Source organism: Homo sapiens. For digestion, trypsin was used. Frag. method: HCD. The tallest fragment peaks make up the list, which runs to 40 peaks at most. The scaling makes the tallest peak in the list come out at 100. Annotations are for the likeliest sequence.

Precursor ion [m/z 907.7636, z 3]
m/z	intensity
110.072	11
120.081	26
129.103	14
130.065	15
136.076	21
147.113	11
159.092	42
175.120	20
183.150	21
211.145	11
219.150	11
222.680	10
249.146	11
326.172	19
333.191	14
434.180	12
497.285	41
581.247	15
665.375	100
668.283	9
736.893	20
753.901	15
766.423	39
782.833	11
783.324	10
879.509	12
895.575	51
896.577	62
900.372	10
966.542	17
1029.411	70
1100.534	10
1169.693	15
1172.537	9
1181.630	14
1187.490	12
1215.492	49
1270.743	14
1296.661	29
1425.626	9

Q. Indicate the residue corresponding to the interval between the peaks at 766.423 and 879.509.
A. Peak-to-peak difference 113.086; matches leucine or isoleucine (L/I), residue mass 113.084.

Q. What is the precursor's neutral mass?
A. (m/z − 1.00728) × 3 = 2720.269 Da.

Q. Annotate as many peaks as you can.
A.
175.12,y1 +R
497.29,y4 +PPQ
249.15,y4^2
665.38,y6 +PA
333.19,y6^2
766.42,y7 +T
879.51,y8 +L
966.54,y9 +S
1181.63,y12 +GGT
1296.66,y13 +D
753.90,y15^2 +PI
434.18,b4
581.25,b5 +F
668.28,b6 +S
900.37,b8 +TM
1029.41,b9 +E
1215.49,b10 +W
1425.63,b12 +PI
1187.49,a10
183.15,internal-PI-CO
211.15,internal-PI
326.17,internal-PID
110.07,Imm-H
120.08,Imm-F
159.09,Imm-W

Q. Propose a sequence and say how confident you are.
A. (-17.03)-QNAHFSTMEWPIDGGTSLTPAPPQR 0.99

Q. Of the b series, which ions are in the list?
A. b4, b5, b6, b8, b9, b10 and b12.

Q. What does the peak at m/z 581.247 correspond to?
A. The ion b5 accounts for m/z 581.247: the first 5 residues (QNAHF), charge 1+.